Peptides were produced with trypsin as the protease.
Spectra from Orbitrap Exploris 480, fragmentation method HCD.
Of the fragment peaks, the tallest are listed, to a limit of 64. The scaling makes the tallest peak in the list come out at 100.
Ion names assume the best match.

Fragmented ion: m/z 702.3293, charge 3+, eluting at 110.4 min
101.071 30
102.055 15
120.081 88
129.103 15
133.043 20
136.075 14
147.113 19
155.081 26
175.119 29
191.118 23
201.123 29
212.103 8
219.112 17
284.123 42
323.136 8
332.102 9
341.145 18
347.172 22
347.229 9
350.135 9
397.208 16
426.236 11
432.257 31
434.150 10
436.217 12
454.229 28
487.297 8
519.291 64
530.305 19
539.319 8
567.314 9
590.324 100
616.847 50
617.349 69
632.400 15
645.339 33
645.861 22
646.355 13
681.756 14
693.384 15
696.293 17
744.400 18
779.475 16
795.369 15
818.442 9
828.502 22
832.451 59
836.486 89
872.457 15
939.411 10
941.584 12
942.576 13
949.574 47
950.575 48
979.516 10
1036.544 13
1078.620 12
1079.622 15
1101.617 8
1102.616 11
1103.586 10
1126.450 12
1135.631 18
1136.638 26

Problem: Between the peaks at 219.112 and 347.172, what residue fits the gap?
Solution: The difference is 128.060, which corresponds to glutamine (Q), residue mass 128.059.

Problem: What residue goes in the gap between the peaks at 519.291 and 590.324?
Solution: It works out to 71.033, which fits alanine (A) (residue mass 71.037).

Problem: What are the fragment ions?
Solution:
* 101.071 = Imm-Q
* 102.055 = Imm-E
* 120.081 = Imm-F
* 133.043 = Imm-C(cam)
* 136.075 = Imm-Y
* 175.119 = y1
* 191.118 = a2
* 219.112 = b2
* 332.102 = internal C[Carbamidomethyl]NG
* 347.172 = b3
* 350.135 = internal YDA
* 432.257 = y4
* 519.291 = y5
* 590.324 = y6
* 696.293 = b6
* 795.369 = b7
* 832.451 = y8
* 979.516 = y9
* 1036.544 = y10
* 1126.450 = b10

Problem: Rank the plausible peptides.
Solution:
#1 AFQYDAVC[Carbamidomethyl]NGFEIASGSIR, secure, 99%
Probably mixed in: LGPGEIGFITASIK, 2+, precursor 701.90. Ions: y1 147.113, y3 347.229, b5 454.229, b6 567.314, y6 632.400, y8 836.486, y9 949.574, y10 1078.620, y11 1135.631